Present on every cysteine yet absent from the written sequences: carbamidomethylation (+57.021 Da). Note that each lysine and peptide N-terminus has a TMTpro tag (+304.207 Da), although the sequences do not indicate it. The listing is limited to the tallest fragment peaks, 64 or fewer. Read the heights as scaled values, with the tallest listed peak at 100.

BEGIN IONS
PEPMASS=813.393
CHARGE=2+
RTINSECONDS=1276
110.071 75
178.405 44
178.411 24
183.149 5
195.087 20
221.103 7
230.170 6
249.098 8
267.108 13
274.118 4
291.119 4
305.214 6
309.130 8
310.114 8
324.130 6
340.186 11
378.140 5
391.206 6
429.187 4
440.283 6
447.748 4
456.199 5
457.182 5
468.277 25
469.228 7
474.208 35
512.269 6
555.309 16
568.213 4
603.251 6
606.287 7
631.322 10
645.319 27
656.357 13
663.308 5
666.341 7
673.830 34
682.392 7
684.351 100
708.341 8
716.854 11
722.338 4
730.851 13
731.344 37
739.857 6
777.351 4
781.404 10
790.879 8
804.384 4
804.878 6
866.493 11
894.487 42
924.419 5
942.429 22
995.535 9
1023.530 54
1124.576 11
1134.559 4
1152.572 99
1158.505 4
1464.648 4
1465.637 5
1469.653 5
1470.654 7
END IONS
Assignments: 474.208 (y4), 603.251 (y5), 942.429 (y8), 1158.505 (y10), 468.277 (b1), 555.309 (b2), 684.351 (b3), 781.404 (b4), 894.487 (b5), 1023.530 (b6), 1152.572 (b7), 645.319 (b8(2+)), 673.830 (b9(2+)), 730.851 (b10(2+)), 456.199 (y4-H2O), 457.182 (y4-NH3), 924.419 (y8-H2O), 666.341 (b3-H2O), 1134.559 (b7-H2O), 722.338 (b10-NH3(2+)), 440.283 (a1), 656.357 (a3), 866.493 (a5), 995.535 (a6), 1124.576 (a7), 804.384 (p-H2O(2+)), 804.878 (p-NH3(2+)), 195.087 (HG internal), 249.098 (EH-H2O internal), 267.108 (EH internal), 309.130 (HGN internal), 324.130 (EHG internal), 340.186 (EPL internal), 469.228 (EPLE internal), 606.287 (PLEEH internal), 663.308 (PLEEHG internal), 110.071 (Imm-H), 305.214 (whole tag)
Best hit: YSEPLEEHGNF, secure
Mods: only the fixed ones
Formula: C67[13C]7H105N15[15N]2O24
Calculated mass: 1624.7694 Da
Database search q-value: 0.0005
Organism: Homo sapiens
Measured neutral mass: 1624.771 Da
Cleavage: one end was not made by the enzyme

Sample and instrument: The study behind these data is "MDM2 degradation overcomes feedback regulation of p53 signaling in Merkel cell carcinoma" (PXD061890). The sample originates from Homo sapiens. Proteins were subjected to digestion with trypsin. Fragmentation: HCD; instrument: Orbitrap Fusion Lumos.